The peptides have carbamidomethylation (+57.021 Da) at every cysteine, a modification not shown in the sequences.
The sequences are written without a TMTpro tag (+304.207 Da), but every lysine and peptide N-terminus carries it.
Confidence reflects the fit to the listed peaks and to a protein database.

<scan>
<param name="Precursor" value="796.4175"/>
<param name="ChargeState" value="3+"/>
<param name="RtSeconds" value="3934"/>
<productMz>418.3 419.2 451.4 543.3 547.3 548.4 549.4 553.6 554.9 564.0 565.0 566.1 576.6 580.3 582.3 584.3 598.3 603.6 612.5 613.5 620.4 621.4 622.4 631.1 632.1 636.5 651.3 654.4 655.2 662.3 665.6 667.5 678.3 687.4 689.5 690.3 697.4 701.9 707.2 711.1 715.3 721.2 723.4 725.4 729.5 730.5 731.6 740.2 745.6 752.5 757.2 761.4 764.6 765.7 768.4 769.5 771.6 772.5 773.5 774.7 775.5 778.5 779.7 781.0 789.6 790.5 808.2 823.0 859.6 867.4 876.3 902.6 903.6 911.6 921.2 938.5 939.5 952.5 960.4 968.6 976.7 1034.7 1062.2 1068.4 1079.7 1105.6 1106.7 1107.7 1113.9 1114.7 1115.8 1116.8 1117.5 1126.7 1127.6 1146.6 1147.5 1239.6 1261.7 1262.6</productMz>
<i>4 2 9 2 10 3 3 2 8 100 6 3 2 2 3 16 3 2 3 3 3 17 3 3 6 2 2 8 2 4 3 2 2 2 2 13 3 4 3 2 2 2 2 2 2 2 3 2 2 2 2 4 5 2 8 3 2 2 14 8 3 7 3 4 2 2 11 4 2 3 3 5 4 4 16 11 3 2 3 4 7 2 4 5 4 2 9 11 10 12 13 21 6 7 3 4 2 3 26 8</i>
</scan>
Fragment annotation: y6 584.3, y10 1126.7, y10 2+ 564.0, y11 2+ 621.4, y14 2+ 808.2, y16 2+ 921.2, b1 418.3, b2 547.3, b4 773.5, b7 1146.6, b8 1261.7, y7-NH3 723.4, y10-H2O 2+ 554.9, b2 isotope 548.4, b4 isotope 774.7, y10 isotope 1127.6, b7 isotope 1147.5, b8 isotope 1262.6
Top candidate: IEPEPFEN(deam)CLLRPGSPAR 85%
Chemical formula: C99[13C]7H168N26[15N]2O32S; Theoretical neutral mass: 2386.2276 Da; Intensity explained: 43%

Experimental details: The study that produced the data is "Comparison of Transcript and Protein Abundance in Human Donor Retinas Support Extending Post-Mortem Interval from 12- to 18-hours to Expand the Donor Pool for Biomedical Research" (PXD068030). The origin of the sample is Homo sapiens. Sample conditions: material: retina (macular punch inferior to fovea); mixed in multiplex: post-mortem interval 12 h and 18 h, 7 donors; fraction: high pH fraction 21% acetonitrile. Proteins were proteolysed with trypsin. The mass spectrometer used was Orbitrap Eclipse, with CID as the fragmentation method. Fragment masses are of low resolution, good to about 0.5 m/z.